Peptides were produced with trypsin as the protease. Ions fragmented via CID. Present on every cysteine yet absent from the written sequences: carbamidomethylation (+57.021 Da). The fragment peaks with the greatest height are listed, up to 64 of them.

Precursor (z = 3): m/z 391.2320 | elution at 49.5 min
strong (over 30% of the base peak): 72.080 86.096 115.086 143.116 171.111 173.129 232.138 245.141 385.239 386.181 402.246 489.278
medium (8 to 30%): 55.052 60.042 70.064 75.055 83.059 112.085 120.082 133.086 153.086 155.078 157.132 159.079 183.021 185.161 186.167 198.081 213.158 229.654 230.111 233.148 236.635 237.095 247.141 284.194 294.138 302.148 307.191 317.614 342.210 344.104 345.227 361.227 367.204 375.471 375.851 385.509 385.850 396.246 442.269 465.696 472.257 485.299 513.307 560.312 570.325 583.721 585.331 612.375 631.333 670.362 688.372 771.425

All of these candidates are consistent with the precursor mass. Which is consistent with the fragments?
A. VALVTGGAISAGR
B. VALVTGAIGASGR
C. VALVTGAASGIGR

The answer is C.

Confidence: 99%
Annotation: 72.080 (immonium V), 86.096 (immonium L/I), 112.085 (immonium R-17), 143.116 (a2), 171.111 (b2), 230.111 (internal TGA), 232.138 (y2), 245.141 (y5(2+)), 284.194 (b3), 345.227 (y3), 402.246 (y4), 472.257 (y5-17), 489.278 (y5), 560.312 (y6), 612.375 (b7), 670.362 (y8-18), 688.372 (y8), 771.425 (y9-18)